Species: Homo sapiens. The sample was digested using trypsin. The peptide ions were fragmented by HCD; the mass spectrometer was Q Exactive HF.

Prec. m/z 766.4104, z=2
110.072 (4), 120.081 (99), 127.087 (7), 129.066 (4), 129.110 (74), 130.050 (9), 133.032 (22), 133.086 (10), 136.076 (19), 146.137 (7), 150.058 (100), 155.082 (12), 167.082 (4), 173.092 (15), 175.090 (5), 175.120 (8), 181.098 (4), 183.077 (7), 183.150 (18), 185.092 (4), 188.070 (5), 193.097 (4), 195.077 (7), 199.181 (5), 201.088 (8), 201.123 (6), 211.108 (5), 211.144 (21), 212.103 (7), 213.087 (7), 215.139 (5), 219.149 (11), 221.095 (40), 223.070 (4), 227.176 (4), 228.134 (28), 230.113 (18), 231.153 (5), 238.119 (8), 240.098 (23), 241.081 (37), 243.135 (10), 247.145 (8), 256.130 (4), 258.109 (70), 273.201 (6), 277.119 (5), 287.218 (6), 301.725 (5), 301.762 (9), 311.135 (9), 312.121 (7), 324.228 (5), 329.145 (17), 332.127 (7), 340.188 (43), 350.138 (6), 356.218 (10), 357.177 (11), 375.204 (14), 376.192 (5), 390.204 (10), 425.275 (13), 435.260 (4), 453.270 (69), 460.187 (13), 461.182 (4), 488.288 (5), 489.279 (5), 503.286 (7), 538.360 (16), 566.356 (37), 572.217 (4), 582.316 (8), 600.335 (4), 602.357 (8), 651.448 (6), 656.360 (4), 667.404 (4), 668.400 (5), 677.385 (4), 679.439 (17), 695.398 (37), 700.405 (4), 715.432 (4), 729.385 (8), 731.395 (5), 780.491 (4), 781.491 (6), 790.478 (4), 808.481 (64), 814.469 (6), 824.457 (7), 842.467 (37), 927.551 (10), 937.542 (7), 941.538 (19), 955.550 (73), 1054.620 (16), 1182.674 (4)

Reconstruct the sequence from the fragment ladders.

Neutral mass 1530.806 Da (precursor m/z 766.4104, 2+).

y series (read from the C-terminus; start 19.018, water plus a proton):
y1 150.058: +131.040 = M
y2 221.095: +71.037 = A
y3 350.138: +129.043 = E
Last y ion to MH+: 1181.68 = an unread stretch

Reading the b ions from the N-terminus, with a proton (1.007) as the start:
b2 211.144: +210.137 = possibly L/I + P (order not shown)
b3 324.228: +113.084 = L/I
b4 453.270: +129.042 = E
b5 566.356: +113.086 = L/I
b6 679.439: +113.083 = L/I
b7 808.481: +129.042 = E
b8 955.550: +147.069 = F
b9 1054.620: +99.070 = V
b10 1182.674: +128.054 = Q
Subtracting water and the last b ion from MH+: 331.13 = an unread stretch

Together the steps give (210.137 Da)LELLEFVQEAM, with each open stretch written as its mass. Mass does not tell L from I, so L stands for either.

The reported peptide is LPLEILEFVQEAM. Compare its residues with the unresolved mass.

210.137 = LP (calculated 210.137)
Total: 1530.800 Da calculated, 1530.806 Da from the precursor.

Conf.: 99%
Fragment annotation: 120.081: imm(F); 150.058: y1; 173.092: EA-CO internal; 183.077: EA-H2O internal; 183.150: a2; 199.181: IL-CO internal; 201.088: EA internal; 211.144: b2; 215.139: LE-CO internal; 219.149: FV-CO internal; 221.095: y2; 227.176: IL internal; 228.134: VQ internal; 230.113: QE-CO internal; 240.098: QE-H2O internal; 243.135: LE internal; 247.145: FV internal; 258.109: QE internal; 277.119: EF internal; 311.135: QEA-H2O internal; 324.228: b3; 329.145: QEA internal; 332.127: y3-H2O; 340.188: PLE internal; 350.138: y3; 356.218: LEI internal; 357.177: VQE internal; 375.204: FVQ internal; 390.204: LEF internal; 425.275: a4; 435.260: b4-H2O; 453.270: b4; 460.187: y4-H2O; 503.286: ILEF internal; 538.360: a5; 566.356: b5; 651.448: a6; 679.439: b6; 695.398: PLEILE internal; 780.491: a7; 790.478: b7-H2O; 808.481: b7; 927.551: a8; 937.542: b8-H2O; 955.550: b8; 1054.620: b9; 1182.674: b10